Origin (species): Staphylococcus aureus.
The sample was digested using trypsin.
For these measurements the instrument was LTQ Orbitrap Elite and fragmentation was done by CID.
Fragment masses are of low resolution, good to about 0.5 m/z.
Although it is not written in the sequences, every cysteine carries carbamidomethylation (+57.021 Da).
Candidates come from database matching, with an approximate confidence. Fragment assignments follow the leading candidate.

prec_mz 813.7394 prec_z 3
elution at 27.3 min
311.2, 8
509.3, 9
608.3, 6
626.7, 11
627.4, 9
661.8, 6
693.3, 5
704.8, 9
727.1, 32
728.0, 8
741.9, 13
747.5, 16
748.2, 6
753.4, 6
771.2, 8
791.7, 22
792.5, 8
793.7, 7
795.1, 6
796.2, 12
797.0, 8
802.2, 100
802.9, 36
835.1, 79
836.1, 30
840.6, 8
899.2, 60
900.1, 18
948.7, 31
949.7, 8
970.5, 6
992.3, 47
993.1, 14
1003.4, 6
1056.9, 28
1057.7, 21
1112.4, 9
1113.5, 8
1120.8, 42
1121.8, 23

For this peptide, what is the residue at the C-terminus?
Arginine (R).

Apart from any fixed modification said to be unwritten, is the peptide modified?
Negative.

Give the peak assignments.
693.3 (y5) | 840.6 (y6 +F) | 626.7 (y10²⁺) | 727.1 (y12²⁺ +AE) | 835.1 (y14²⁺ +SE) | 899.2 (y15²⁺ +K) | 948.7 (y16²⁺ +V) | 992.3 (y17²⁺ +S) | 661.8 (y17³⁺) | 1056.9 (y18²⁺ +E) | 704.8 (y18³⁺) | 1120.8 (y19²⁺ +Q) | 747.5 (y19³⁺) | 311.2 (b3-NH3) | 753.4 (b7-H2O) | 970.5 (b9-NH3) | 771.2 (y20³⁺ or b7) | 791.7 (y13²⁺ or b15-H2O²⁺)

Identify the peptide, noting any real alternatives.
QAQESVKSEAERAGQFYINQR
Certainty: 99%

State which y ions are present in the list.
y5, y6, y10, y12, y14, y15, y16, y17, y18 and y19.

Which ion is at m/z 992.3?
That peak, m/z 992.3, is y17²⁺: the last 17 residues (SVKSEAERAGQFYINQR), charge 2+.

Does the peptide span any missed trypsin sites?
It contains 2, located after K7 and R12.